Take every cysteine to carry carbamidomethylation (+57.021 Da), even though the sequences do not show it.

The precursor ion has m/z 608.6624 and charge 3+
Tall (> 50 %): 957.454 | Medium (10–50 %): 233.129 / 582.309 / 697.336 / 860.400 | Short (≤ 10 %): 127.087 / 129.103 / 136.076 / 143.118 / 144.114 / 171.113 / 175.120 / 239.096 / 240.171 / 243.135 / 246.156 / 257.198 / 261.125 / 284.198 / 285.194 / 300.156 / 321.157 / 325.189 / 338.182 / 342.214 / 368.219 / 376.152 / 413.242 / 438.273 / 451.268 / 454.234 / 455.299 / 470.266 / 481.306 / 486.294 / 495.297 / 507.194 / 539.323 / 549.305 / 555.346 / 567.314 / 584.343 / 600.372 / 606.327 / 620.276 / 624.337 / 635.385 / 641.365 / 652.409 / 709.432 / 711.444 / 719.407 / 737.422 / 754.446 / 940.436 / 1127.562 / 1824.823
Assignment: (+43.01)-KIGLELGLPYDMLYR (50%); K(+43.01)IGLELGLPYDMLYR (40%)
Positional isomers that this scan does not fully resolve.
Fragment matches under the best match:
  136.076 Imm-Y
  143.118 internal IG-28
  144.114 a1
  171.113 internal IG
  175.120 y1
  233.129 internal PY-28
  243.135 internal LE
  257.198 a2
  261.125 internal PY
  284.198 internal IGL
  285.194 b2
  300.156 internal GLE
  321.157 y2-17
  325.189 b3-17
  338.182 y2
  342.214 b3
  376.152 internal PYD
  413.242 internal IGLE
  438.273 b4-17
  451.268 y3
  455.299 b4
  507.194 internal PYDM
  567.314 b5-17
  582.309 y4
  584.343 b5
  620.276 internal PYDML
  697.336 y5
  737.422 b7-17
  754.446 b7
  860.400 y6
  957.454 y7
  1127.562 y9

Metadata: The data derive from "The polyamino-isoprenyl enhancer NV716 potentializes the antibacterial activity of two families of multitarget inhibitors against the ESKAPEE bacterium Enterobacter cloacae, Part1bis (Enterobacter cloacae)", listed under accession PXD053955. The sample material stems from Enterobacter cloacae. Recorded for this sample: strain: ATCC 23355; material: cell lysate; extract: streptavidin enrichment of click-labelled proteins. The protease used was trypsin. The data come from Q Exactive Plus. Fragment m/z values are singly charged equivalents where a charge could be assigned, and as recorded otherwise.